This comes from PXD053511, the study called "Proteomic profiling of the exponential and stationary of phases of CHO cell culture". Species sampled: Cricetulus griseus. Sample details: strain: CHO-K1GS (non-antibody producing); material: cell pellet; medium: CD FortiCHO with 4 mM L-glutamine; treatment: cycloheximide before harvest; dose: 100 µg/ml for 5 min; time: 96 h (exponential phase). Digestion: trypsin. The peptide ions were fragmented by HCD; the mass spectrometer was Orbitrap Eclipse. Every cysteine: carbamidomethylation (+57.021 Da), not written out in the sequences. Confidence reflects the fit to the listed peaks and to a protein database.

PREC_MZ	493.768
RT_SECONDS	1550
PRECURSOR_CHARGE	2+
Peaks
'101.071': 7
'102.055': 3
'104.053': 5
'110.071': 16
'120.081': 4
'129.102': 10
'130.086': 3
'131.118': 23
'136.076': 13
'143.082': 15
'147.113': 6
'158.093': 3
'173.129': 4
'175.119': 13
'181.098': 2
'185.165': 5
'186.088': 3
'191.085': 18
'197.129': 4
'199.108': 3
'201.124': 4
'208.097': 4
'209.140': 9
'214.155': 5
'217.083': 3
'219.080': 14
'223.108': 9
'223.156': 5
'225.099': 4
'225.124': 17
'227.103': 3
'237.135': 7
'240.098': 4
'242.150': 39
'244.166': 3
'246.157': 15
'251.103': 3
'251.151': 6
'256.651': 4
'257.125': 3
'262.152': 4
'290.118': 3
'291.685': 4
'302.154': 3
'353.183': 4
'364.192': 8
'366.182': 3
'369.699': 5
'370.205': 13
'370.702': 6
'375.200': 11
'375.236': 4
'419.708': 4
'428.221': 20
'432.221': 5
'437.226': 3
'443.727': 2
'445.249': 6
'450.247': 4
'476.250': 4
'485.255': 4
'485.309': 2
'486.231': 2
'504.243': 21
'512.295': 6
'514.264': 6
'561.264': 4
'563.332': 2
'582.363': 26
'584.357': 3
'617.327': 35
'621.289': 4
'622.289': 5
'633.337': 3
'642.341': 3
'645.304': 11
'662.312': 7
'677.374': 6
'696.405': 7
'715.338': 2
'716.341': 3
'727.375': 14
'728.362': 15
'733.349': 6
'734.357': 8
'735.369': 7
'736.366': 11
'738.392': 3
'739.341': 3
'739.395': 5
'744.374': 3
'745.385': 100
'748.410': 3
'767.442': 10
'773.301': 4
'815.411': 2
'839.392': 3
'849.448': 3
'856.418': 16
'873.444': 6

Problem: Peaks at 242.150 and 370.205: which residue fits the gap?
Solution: Gap: 128.055 | Match: glutamine (Q) | Residue mass: 128.059

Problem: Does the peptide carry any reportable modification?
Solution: No, nothing to report.

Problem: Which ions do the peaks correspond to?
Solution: y1 +R (175.12), y2 +A (246.16), y3 +E (375.20), y4 +E (504.24), y5 +L (617.33), y6 +Q (745.39), y7 +Q (873.44), y7++ (437.23), b2 +LQ (242.15), b3 +Q (370.21), y1-NH3 (158.09), y4-H2O (486.23), y6-H2O (727.38), y6-NH3 (728.36), y6-H2O++ (364.19), y7-NH3 (856.42), y7-H2O++ (428.22), b2-NH3 (225.12), b3-NH3 (353.18), a2 (214.16), parent-NH3++ (485.26), internal QQ (257.13), imm(Q) (101.07), imm(E) (102.06)

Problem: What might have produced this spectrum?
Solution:
  LQQLEEAR (prob. 0.99)